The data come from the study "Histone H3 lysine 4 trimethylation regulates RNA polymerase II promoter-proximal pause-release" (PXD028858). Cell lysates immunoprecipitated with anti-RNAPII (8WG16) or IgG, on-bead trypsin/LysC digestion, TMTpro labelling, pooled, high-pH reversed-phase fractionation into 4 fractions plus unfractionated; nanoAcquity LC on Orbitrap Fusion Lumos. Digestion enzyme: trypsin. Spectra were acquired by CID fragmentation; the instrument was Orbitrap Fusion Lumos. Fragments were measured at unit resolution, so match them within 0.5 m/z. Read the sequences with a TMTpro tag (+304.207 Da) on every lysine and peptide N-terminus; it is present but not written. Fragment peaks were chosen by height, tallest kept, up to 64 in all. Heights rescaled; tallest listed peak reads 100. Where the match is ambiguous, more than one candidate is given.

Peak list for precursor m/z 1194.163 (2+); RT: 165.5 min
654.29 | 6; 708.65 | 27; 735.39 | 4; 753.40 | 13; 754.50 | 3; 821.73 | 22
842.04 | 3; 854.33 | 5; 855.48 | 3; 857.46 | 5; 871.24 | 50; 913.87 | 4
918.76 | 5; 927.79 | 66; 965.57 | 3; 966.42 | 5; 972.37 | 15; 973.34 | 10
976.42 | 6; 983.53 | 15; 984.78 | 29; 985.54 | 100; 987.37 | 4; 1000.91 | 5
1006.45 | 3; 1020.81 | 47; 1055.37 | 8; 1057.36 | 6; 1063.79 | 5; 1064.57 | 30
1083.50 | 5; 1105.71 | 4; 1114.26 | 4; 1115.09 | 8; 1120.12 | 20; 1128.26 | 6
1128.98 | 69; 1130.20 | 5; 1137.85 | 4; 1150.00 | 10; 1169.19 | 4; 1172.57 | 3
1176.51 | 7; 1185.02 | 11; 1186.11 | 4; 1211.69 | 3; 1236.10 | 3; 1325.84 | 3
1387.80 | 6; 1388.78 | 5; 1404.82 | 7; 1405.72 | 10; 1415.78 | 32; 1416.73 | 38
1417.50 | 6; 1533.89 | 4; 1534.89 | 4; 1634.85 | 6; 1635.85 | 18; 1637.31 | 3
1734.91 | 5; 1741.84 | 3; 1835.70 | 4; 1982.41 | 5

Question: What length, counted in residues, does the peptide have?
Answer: 16 amino acid residues.

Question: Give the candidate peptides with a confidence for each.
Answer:
  TFTVTEKPEVIDASEL [very high, 99%]

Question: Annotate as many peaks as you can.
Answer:
654.29  b3
735.39  b4-H2O
753.40  b4
754.50  b4+i
821.73  b9(2+)
854.33  b5
855.48  b5+i
857.46  y8-H2O
871.24  b10(2+)
927.79  b11(2+)
965.57  b6-H2O
966.42  b6-NH3
972.37  y9
973.34  y9+i
983.53  b6
985.54  b12(2+)
1020.81  b13(2+)
1064.57  b14(2+)
1128.98  b15(2+)
1185.02  p-H2O(2+)
1404.82  y10
1415.78  b7
1533.89  y11
1534.89  y11+i
1634.85  y12

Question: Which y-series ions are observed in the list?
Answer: y9, y10, y11 and y12.

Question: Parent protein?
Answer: Immunoglobulin G-binding protein G (spg, P06654, Streptococcus sp.), residues 277 to 292.

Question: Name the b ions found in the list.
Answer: b3, b4, b5, b6, b7, b9, b10, b11, b12, b13, b14 and b15.

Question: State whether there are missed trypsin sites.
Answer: No missed sites.